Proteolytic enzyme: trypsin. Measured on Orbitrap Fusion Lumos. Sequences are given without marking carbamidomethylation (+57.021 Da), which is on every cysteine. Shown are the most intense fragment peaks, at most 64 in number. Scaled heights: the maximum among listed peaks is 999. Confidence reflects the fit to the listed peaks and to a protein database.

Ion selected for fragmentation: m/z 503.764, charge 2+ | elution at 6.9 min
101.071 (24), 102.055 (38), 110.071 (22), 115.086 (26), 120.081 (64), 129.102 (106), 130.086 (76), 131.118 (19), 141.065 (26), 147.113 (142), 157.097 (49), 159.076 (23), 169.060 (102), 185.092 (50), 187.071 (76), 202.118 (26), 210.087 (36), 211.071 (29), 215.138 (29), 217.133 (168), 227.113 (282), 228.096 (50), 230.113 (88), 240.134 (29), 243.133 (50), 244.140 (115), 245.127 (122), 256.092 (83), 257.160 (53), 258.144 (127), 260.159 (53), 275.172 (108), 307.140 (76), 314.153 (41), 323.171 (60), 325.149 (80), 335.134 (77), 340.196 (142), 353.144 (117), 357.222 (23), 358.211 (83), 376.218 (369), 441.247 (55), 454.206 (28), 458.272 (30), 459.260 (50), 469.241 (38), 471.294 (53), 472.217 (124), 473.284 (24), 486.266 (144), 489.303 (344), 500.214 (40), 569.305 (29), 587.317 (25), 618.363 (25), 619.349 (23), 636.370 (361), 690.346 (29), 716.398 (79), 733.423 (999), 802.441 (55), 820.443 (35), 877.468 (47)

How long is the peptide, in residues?
9 residues long.

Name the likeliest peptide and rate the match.
EGSPFLTQK
Reliability: 99%

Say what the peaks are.
733.423	y6
376.218	y3
636.370	y5
489.303	y4
217.133	internal-PF-CO
147.113	y1
258.144	y2-NH3
245.127	internal-PF
353.144	b4-H2O
275.172	y2
129.102	y1-H2O
169.060	b2-H2O
230.113	internal-TQ
358.211	y3-H2O
256.092	b3-H2O
716.398	y6-NH3
130.086	y1-NH3
187.071	b2
120.081	imm(F)
802.441	y7-H2O
257.160	y2-H2O
471.294	y4-H2O
459.260	internal-PFLT
185.092	internal-SP
157.097	internal-SP-CO
877.468	y8
500.214	b5-H2O
102.055	a1
215.138	internal-LT
202.118	internal-TQ-CO
587.317	internal-PFLTQ
618.363	y5-H2O
101.071	imm(Q)
619.349	y5-NH3
159.076	a2

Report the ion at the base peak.
The annotation at m/z 733.423 is y6, which stands for the last 6 residues (PFLTQK), charge 1+.

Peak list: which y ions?
y1, y2, y3, y4, y5, y6 and y8.

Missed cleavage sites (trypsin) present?
No missed cleavages.